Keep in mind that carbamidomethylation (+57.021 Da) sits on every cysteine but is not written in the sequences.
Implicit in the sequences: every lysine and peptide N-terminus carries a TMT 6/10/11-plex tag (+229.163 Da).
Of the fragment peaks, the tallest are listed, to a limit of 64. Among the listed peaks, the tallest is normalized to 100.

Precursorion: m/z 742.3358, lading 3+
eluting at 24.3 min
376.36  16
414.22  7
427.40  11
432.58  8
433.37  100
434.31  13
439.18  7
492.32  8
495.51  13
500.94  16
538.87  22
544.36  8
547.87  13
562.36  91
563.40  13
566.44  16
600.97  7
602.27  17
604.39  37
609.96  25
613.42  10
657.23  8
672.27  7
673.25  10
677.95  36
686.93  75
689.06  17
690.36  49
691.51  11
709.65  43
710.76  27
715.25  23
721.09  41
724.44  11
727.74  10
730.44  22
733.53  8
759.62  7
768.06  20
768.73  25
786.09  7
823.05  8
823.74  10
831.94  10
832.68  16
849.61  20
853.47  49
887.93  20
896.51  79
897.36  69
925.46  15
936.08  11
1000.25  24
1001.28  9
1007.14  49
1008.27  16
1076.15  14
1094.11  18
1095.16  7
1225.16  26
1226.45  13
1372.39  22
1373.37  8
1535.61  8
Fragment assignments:
376.36,y1 +K
433.37,y2 +G
562.36,y3 +E
690.36,y4 +Q
853.47,y5 +Y
427.40,y5++
1000.25,y6 +M[+15.9949]
500.94,y6++
566.44,y7++ +M
609.96,y8++ +S
602.27,b4
1007.14,b8
547.87,b9++ +S
613.42,b10++ +M
1372.39,b11 +M[+15.9949]
686.93,b11++
1535.61,b12 +Y
832.68,b13++ +Q
925.46,b15++ +EG
544.36,y3-H2O
672.27,y4-H2O
673.25,y4-NH3
600.97,y8-H2O++
538.87,b9-H2O++
604.39,b10-H2O++
677.95,b11-H2O++
887.93,b14-H2O++
689.06,y10++ or b5
768.73,y11++ or b12++
896.51,b14++ or y14-H2O++
434.31,y2 iso1
563.40,y3 iso1
691.51,y4 iso1
1001.28,y6 iso1
1008.27,b8 iso1
1373.37,b11 iso1
Interpretation: ADGESCSASMM[+15.9949]YQEGK, 95%
Share of listed intensity explained: 67%
Backbone bonds with an ion: 9 of 15
Protein match: Antithrombin-III (SERPINC1, P01008)
Species: Homo sapiens
Precursor neutral mass: 2223.986 Da
Order not fixed by the main ion series: A1-E4, S5-A8

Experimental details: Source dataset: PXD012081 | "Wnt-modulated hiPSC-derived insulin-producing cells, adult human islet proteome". The sample was prepared from Homo sapiens. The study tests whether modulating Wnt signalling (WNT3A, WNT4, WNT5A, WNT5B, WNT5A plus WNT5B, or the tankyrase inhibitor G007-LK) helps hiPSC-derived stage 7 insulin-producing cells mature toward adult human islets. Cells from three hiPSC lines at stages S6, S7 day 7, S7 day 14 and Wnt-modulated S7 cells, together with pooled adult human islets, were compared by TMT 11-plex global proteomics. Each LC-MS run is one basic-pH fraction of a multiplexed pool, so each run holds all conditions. Recorded for this sample: run type: fraction series; material: hiPSC-derived pancreatic endocrine cells and adult pancreatic islets (mixed in TMT pool); extract: basic pH reversed-phase peptide fraction. Digestion enzyme: trypsin. Instrument: Orbitrap Fusion (fragmentation by CID). Expect fragment mass errors of up to 0.5 m/z.